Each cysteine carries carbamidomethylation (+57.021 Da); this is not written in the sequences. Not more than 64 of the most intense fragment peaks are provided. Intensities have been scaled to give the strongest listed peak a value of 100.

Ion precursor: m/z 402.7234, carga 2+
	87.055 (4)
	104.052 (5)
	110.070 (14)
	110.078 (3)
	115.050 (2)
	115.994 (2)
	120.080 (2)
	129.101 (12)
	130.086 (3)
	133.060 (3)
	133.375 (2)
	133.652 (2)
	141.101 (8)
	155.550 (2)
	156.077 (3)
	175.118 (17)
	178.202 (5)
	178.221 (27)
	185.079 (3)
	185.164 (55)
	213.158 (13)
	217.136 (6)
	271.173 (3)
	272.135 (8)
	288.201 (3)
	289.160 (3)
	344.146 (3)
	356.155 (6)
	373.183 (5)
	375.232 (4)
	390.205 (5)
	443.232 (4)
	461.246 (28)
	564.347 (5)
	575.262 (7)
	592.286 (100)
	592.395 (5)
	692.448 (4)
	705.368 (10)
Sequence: VIMATNR (0.50) / VLMATNR (0.50)
The sequence fits with Ile and with Leu.
Measured neutral mass: 803.432 Da
Interpreted peaks (first sequence):
175.118: y1 +R
289.160: y2 +N
390.205: y3 +T
461.246: y4 +A
592.286: y5 +M
705.368: y6 +I
213.158: b2 +VI
272.135: y2-NH3
373.183: y3-NH3
443.232: y4-H2O
575.262: y5-NH3
185.164: a2
87.055: immonium N
104.052: immonium M

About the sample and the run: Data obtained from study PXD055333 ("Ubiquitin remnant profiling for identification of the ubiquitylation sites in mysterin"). The sample originates from Homo sapiens. Protease used: trypsin. Spectra were recorded on Orbitrap Fusion Lumos using HCD fragmentation.